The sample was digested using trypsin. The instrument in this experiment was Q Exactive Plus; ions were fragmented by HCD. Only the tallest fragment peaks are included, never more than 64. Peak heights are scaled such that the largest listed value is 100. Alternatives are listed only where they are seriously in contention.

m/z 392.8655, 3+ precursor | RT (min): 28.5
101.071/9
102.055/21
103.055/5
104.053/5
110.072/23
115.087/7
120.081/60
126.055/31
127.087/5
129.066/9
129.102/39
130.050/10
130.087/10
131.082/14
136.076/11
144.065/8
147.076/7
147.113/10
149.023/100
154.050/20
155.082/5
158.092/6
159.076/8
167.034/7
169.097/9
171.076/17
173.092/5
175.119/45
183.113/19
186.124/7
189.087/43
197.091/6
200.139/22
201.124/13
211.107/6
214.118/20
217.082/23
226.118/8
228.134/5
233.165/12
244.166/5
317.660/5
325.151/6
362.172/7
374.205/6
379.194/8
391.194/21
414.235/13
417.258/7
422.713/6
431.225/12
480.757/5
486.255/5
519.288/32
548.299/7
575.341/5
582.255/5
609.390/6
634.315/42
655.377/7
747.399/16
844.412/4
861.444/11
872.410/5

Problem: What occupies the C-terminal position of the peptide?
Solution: R, arginine.

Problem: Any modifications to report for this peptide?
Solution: No, none.

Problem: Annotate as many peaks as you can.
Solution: {"175.119": "y(1) +R", "391.194": "y(3) +SE", "519.288": "y(4) +K", "634.315": "y(5) +D", "317.660": "y(5)(2+)", "747.399": "y(6) +I", "374.205": "y(6)(2+)", "861.444": "y(7) +N", "431.225": "y(7)(2+)", "480.757": "y(8)(2+) +V", "217.082": "b(2) +SE", "158.092": "y(1)-NH3", "844.412": "y(7)-NH3", "422.713": "y(7)-NH3(2+)", "189.087": "a(2)", "102.055": "E immonium"}

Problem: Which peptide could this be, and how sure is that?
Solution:
1. SEVNIDKSER [0.99]